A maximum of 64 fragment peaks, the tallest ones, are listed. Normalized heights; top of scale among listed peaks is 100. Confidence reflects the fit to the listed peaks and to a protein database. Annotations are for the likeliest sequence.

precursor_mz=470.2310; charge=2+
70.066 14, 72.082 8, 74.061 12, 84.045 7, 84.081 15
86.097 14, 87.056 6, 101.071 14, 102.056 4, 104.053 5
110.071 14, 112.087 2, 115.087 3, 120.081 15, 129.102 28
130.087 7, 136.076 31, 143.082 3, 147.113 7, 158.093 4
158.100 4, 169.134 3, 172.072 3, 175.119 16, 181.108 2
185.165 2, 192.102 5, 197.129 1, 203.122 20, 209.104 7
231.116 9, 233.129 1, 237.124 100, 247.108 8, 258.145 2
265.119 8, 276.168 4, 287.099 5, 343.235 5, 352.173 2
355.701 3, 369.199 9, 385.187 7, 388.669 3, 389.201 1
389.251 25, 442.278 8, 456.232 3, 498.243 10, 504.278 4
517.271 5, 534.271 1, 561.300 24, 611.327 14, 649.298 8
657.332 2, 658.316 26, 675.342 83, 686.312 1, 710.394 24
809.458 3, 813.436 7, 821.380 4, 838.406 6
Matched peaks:
| m/z | ion |
|---|---|
| 175.119 | y1 +R |
| 276.168 | y2 +T |
| 389.251 | y3 +L |
| 504.278 | y4 +D |
| 561.300 | y5 +G |
| 675.342 | y6 +N |
| 838.406 | y7 +Y |
| 265.119 | b2 +TY |
| 158.093 | y1-NH3 |
| 657.332 | y6-H2O |
| 658.316 | y6-NH3 |
| 821.380 | y7-NH3 |
| 247.108 | b2-H2O |
| 74.061 | a1 |
| 237.124 | a2 |
| 172.072 | internal NG |
| 287.099 | internal NGD |
| 86.097 | L/I immonium |
| 87.056 | N immonium |
| 112.087 | R-NH3 immonium |
| 136.076 | Y immonium |
Best match: TYNGDLTR (0.99)
Mods: none
Formula: C39H62N12O15
Calculated mass: 938.4458 Da
Precursor error: +1.8 ppm
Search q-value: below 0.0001
Order not fixed by the main ion series: none
Likely also present: MVVLEHGR (2+, m/z 470.76): b2 231.116, y3 369.199, y4 498.243, y5 611.327, y6 710.394, y7 809.458

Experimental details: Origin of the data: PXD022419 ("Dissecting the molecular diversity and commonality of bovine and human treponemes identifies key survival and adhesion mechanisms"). Sample conditions: organism: Treponema phagedenis; material: cell pellet. Enzyme: trypsin. The spectra were recorded on Q Exactive.